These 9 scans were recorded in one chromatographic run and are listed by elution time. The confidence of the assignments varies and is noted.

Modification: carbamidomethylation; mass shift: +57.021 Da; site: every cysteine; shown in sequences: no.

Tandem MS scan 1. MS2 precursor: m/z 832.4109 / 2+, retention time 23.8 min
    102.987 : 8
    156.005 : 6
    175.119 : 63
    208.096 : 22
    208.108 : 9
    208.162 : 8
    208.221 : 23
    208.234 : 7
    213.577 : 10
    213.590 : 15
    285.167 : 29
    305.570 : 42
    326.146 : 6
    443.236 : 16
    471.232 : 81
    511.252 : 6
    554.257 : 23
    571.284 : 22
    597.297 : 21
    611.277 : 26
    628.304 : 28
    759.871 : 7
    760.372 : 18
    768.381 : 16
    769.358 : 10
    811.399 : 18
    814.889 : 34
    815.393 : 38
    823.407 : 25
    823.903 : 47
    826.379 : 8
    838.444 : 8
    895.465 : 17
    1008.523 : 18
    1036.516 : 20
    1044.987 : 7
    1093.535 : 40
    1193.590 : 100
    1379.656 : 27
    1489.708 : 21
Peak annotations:
* 175.119 = y1
* 285.167 = b3
* 443.236 = a5
* 471.232 = b5
* 554.257 = y5-NH3
* 571.284 = y5
* 597.297 = y13++
* 611.277 = y6-NH3
* 628.304 = y6
* 759.871 = y16-NH3++
* 768.381 = y16++
* 769.358 = b9
* 823.407 = parent-H2O++
* 823.903 = parent-NH3++
* 826.379 = b10
* 838.444 = y8
* 895.465 = y9
* 1008.523 = a12
* 1036.516 = b12
* 1093.535 = b13
* 1193.590 = y13
* 1379.656 = y15
* 1489.708 = b17
Proposed peptides: {"GARGEP(ox)GGAGPIGPP(ox)GER": "very low"}

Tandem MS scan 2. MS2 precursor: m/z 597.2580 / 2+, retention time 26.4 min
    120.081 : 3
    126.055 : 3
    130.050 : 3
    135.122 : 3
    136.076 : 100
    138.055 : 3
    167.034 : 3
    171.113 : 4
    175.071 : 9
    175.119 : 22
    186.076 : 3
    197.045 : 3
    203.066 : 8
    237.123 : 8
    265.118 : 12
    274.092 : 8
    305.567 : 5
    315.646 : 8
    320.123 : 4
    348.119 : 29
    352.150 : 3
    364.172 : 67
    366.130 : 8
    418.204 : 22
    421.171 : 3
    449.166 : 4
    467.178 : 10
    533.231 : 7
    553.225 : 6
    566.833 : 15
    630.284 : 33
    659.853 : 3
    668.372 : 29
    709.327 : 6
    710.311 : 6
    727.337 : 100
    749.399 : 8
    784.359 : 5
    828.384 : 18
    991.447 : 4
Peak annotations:
* 136.076 = Y immonium
* 175.071 = a2
* 175.119 = y1
* 203.066 = b2
* 237.123 = YT-CO internal
* 265.118 = YT internal
* 315.646 = y5++
* 348.119 = b3-H2O
* 352.150 = SYT internal
* 364.172 = y6++
* 366.130 = b3
* 418.204 = y3
* 449.166 = b4-H2O
* 467.178 = b4
* 533.231 = y4
* 553.225 = PPDQD internal
* 630.284 = y5
* 709.327 = y6-H2O
* 710.311 = y6-NH3
* 727.337 = y6
* 828.384 = y7
* 991.447 = y8
Proposed peptides: {"DSYTPPDQDR": "very high"}
Calculated monoisotopic mass: 1192.4996 Da; Matched intensity: 81%; Backbone bonds with an ion: 7 of 9

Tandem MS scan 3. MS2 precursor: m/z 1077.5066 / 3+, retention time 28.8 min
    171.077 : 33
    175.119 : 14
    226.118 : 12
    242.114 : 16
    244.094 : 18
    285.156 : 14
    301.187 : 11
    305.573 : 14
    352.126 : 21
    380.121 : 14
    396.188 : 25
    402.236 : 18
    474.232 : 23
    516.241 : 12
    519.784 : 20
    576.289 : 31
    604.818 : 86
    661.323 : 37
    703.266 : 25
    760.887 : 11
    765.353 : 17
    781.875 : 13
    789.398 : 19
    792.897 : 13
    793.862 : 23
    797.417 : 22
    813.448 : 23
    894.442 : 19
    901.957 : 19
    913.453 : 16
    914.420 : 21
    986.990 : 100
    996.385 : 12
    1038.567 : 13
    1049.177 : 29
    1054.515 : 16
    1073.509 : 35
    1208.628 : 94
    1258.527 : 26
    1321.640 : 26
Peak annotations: no assignments
Proposed peptides: no confident match

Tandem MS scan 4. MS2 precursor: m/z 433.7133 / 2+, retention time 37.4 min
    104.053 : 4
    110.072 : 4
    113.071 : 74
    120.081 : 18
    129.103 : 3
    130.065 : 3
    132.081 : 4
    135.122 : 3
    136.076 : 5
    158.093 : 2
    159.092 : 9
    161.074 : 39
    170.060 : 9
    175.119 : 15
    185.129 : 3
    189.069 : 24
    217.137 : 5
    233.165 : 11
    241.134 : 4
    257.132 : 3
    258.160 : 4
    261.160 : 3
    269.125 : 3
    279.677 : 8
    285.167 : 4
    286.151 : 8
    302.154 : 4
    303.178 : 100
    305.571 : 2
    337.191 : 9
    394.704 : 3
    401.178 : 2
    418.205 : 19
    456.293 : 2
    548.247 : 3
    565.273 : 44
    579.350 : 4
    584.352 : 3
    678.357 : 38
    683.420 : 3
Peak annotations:
* 104.053 = M immonium
* 120.081 = F immonium
* 158.093 = y1-NH3
* 161.074 = a2
* 175.119 = y1
* 189.069 = b2
* 233.165 = LF-CO internal
* 261.160 = LF internal
* 285.167 = y2-H2O
* 286.151 = y2-NH3
* 302.154 = b3
* 303.178 = y2
* 401.178 = y3-NH3
* 418.205 = y3
* 548.247 = y4-NH3
* 565.273 = y4
* 678.357 = y5
Proposed peptides: {"GMLFDQR": "very high"}
Calculated monoisotopic mass: 865.4116 Da; Matched intensity: 67%; Backbone bonds with an ion: 5 of 6

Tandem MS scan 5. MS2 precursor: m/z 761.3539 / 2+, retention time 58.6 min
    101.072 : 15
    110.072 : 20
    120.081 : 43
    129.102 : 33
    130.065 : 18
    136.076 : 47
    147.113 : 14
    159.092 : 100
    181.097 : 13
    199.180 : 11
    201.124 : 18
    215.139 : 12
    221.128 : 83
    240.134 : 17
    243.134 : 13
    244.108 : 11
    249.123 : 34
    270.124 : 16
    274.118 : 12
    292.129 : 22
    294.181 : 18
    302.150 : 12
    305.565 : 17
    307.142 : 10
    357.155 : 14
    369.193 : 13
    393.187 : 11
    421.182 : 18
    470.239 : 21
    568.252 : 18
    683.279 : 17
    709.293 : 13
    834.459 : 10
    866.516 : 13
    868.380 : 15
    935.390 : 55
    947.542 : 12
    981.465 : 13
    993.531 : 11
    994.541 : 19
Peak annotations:
* 110.072 = H immonium
* 120.081 = F immonium
* 159.092 = W immonium
* 201.124 = b2
* 369.193 = b3-H2O
* 421.182 = PEGH internal
* 470.239 = b4-H2O
* 568.252 = y10++
* 683.279 = PEGHFD internal
* 709.293 = y6
* 935.390 = y8
Proposed peptides: {"LSWTVPEGHFDSF": "moderate"}

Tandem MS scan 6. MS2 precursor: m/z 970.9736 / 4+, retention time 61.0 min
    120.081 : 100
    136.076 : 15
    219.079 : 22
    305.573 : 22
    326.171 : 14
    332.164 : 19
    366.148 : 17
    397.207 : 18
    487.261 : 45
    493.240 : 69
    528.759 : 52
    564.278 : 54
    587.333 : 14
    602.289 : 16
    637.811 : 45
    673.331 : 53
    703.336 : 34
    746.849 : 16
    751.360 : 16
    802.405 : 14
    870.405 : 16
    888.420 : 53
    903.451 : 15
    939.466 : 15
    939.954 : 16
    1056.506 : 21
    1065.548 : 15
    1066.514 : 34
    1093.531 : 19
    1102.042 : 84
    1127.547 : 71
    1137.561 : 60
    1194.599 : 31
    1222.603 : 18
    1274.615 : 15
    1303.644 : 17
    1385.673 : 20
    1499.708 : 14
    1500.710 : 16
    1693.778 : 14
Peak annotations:
* 120.081 = F immonium
* 136.076 = Y immonium
* 219.079 = AM(ox) internal
* 326.171 = PLD internal
* 332.164 = AM(ox)L internal
* 366.148 = FAM(ox) internal
* 397.207 = APLD internal
* 487.261 = y4
* 493.240 = b10++
* 528.759 = b11++
* 564.278 = b12++
* 587.333 = b6
* 602.289 = y5
* 637.811 = b13++
* 673.331 = b14++
* 703.336 = y6
* 746.849 = b15++
* 802.405 = y7
* 870.405 = b9-H2O
* 888.420 = b9
* 903.451 = y8
* 939.466 = y17++
* 1056.506 = b11
* 1066.514 = y9
* 1102.042 = y20++
* 1127.547 = b12
* 1137.561 = y21++
* 1222.603 = y11
* 1274.615 = b13
* 1385.673 = y12
* 1499.708 = y13
* 1500.710 = y13 isotope
* 1693.778 = y15
Proposed peptides: {"HPPLAAADDPAAFAM(ox)LAPLDALGHNYGVYTVTDQSPR with an M+2 precursor": "very high"}
Calculated monoisotopic mass: 3877.8734 Da; Matched intensity: 89%; Backbone bonds with an ion: 21 of 36

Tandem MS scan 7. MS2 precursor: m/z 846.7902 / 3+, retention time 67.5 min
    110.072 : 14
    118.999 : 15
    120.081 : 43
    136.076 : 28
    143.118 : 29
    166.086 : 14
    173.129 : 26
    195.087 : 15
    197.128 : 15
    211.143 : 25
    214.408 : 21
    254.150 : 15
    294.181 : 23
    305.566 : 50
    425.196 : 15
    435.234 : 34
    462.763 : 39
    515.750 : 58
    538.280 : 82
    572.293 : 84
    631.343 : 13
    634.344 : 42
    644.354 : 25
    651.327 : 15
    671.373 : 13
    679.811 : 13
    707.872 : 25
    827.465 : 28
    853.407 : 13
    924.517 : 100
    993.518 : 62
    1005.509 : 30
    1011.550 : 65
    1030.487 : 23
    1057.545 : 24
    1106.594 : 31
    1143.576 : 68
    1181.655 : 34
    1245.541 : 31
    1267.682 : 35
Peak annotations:
* 120.081 = F immonium
* 136.076 = Y immonium
* 197.128 = PV internal
* 211.143 = b2
* 254.150 = PGV internal
* 294.181 = y2
* 462.763 = y8++
* 572.293 = b10++
* 631.343 = PGVTYL internal
* 671.373 = y5
* 707.872 = b13++
* 827.465 = y7
* 924.517 = y8
* 1011.550 = y9
* 1057.545 = b20-H2O++
* 1143.576 = b10
* 1181.655 = y11
Proposed peptides: {"LPVN(deam)RNTFAEITGLSPGVTYLFK": "very low", "LPVNRN(deam)TFAEITGLSPGVTYLFK": "very low", "LPVNR(cit)NTFAEITGLSPGVTYLFK": "very low"}
Positional isomers that this scan does not fully resolve.

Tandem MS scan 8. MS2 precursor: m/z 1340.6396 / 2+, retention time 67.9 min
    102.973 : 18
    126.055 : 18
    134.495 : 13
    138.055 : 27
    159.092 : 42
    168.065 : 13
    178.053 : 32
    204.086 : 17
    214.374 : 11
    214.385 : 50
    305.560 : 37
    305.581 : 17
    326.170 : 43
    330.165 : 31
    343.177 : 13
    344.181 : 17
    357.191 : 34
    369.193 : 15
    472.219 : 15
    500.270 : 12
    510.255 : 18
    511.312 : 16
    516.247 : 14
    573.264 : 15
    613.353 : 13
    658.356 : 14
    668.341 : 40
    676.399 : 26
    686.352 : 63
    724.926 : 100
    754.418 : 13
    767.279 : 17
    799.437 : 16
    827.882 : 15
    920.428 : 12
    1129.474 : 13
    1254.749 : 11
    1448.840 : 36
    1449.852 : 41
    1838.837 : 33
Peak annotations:
* 159.092 = W immonium
* 326.170 = b3-H2O
* 330.165 = TEV internal
* 343.177 = VWG internal
* 344.181 = b3
* 357.191 = WGI internal
* 472.219 = EVWG internal
* 510.255 = PSPID internal
* 516.247 = TEVW internal
* 658.356 = a6
* 668.341 = b6-H2O
* 686.352 = b6
* 799.437 = b7
Proposed peptides: {"ITEVWGIPSPIDTVFTRCN(deam)CEGK": "very low", "ITEVWGIPSPIDTVFTRCNCEGK with an M+1 precursor": "very low"}
The extra dalton could be deamidation or an isotope peak.

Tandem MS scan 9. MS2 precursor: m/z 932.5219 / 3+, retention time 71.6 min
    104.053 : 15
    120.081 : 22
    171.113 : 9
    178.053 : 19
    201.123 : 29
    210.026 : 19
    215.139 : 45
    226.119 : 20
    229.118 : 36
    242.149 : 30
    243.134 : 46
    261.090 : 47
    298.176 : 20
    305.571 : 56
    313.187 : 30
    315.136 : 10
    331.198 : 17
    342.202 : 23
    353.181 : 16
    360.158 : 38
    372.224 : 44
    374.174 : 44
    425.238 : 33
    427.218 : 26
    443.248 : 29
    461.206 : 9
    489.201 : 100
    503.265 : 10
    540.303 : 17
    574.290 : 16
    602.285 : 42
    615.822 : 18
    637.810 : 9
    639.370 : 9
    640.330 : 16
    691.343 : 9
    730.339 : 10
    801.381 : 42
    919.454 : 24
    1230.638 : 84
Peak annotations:
* 104.053 = M immonium
* 215.139 = a2
* 243.134 = b2
* 298.176 = VTP internal
* 342.202 = b3
* 372.224 = y3
* 425.238 = b4-H2O
* 427.218 = PTID internal
* 443.248 = b4
* 503.265 = y4
* 540.303 = b5
* 615.822 = y11++
* 639.370 = b6
* 640.330 = PVTVQD internal
* 691.343 = y6
* 919.454 = y8
* 1230.638 = y11
Proposed peptides: {"EIVTPVTVQDLRVLPTIDLSTMPQK with an M+2 precursor": "high"}
Calculated monoisotopic mass: 2792.5358 Da; Matched intensity: 41%; Backbone bonds with an ion: 10 of 24

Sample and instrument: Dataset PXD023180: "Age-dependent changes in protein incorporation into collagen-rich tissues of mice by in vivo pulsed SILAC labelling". Biological source: Mus musculus. Conditions of this sample: treatment: pulsed SILAC heavy lysine diet. Digestion protease: trypsin. Fragmentation technique: HCD.